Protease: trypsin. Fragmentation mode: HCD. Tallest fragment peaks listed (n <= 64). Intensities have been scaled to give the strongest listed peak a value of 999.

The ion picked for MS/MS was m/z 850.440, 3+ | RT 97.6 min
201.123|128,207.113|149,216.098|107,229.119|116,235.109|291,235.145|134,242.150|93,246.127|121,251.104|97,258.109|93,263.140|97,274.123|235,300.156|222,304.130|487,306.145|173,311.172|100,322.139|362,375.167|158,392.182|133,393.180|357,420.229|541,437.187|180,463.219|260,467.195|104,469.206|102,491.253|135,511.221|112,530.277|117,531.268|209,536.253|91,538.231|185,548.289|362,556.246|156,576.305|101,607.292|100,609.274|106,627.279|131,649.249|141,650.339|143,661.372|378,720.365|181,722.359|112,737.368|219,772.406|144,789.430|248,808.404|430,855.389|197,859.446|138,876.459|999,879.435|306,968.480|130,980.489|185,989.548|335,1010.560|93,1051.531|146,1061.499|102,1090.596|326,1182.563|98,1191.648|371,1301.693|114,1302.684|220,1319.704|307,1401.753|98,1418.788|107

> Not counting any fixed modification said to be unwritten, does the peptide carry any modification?
Yes. Modification(s): carbamidomethylation on C20.

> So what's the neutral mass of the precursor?
Mass (neutral) 2548.298 Da, computed as (m/z − 1.00728) × 3.

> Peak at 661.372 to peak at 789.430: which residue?
Between the peaks lies a gap of 128.058, matching glutamine (Q), for which the residue mass is 128.059.

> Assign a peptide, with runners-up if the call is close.
- ASYAYALDIYVQTTLSQLQC(+57.02)IK (prob. 99%)

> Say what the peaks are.
int. LS = 201.123; int. YA-CO = 207.113; int. SQ = 216.098; int. LD = 229.119; int. YA = 235.109; int. YV-CO = 235.145; int. QL = 242.150; int. C(+57.02)I-CO = 246.127; int. SY = 251.104; int. YV = 263.140; int. C(+57.02)I = 274.123; int. ALD = 300.156; b3-H2O = 304.130; int. AYA = 306.145; b3 = 322.139; b4-H2O = 375.167; int. DIY = 392.182; b4 = 393.180; y3 = 420.229; int. YALD = 463.219; int. DIYV = 491.253; y4-H2O = 530.277; y4-NH3 = 531.268; b5-H2O = 538.231; y4 = 548.289; b5 = 556.246; b6-H2O = 609.274; b6 = 627.279; y5 = 661.372; b7-H2O = 722.359; y6-NH3 = 772.406; y6 = 789.430; b8 = 855.389; y7-NH3 = 859.446; y7 = 876.459; b9 = 968.480; y8 = 989.548; y9 = 1090.596; y10 = 1191.648; y11-H2O = 1301.693; y11-NH3 = 1302.684; y11 = 1319.704; y12-NH3 = 1401.753; y12 = 1418.788

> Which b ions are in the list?
b3, b4, b5, b6, b8 and b9.

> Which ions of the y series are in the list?
y3, y4, y5, y6, y7, y8, y9, y10, y11 and y12.

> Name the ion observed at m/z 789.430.
m/z 789.430 represents y6, namely the last 6 residues (QLQCIK), charge 1+.

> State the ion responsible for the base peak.
The m/z 876.459 peak is y7, meaning the last 7 residues (SQLQCIK), charge 1+.